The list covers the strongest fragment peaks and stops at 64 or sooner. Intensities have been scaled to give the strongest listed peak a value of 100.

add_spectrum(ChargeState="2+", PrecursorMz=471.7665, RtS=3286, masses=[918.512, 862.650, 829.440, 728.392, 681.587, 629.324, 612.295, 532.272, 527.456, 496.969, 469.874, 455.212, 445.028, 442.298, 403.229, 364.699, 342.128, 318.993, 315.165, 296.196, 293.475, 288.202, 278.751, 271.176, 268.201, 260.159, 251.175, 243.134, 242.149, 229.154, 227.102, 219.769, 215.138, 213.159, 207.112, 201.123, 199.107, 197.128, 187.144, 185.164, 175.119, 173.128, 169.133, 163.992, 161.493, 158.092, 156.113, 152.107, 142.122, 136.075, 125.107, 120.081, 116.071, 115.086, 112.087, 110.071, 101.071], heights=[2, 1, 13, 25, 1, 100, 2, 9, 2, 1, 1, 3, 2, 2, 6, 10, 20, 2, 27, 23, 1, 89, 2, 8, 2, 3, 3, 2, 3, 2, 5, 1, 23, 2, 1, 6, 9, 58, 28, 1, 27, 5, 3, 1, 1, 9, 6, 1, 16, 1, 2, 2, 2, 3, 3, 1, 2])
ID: ITVPEDLR (confidence 0.99)
Elemental formula: C41H71N11O14 | Calculated mass: 941.5182 Da | Mass error: +0.3 ppm | Bond coverage: 7 of 7 | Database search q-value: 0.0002 | Observed mass: 941.518 Da | Order not shown by the fragments: none
Annotated peaks: {"112.087": "imm R-NH3", "158.092": "y1-NH3", "173.128": "TV-CO internal", "175.119": "y1", "187.144": "a2", "197.128": "b2-H2O", "199.107": "PE-CO internal", "201.123": "TV internal", "215.138": "b2", "227.102": "PE internal", "271.176": "y2-NH3", "288.202": "y2", "296.196": "b3-H2O", "315.165": "y5(2+)", "342.128": "PED internal", "364.699": "y6(2+)", "403.229": "y3", "455.212": "PEDL internal", "532.272": "y4", "612.295": "y5-NH3", "629.324": "y5", "728.392": "y6", "829.440": "y7"}

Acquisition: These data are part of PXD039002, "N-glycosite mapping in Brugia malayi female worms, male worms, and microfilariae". Sampled organism(s): Brugia malayi. Experimental condition: material: whole worms; time: adult female; treatment: PNGase F deglycosylation in 18O water; extract: total tryptic peptides (no enrichment). Peptides were generated by digestion with trypsin. Instrument: Q Exactive (fragmentation by HCD).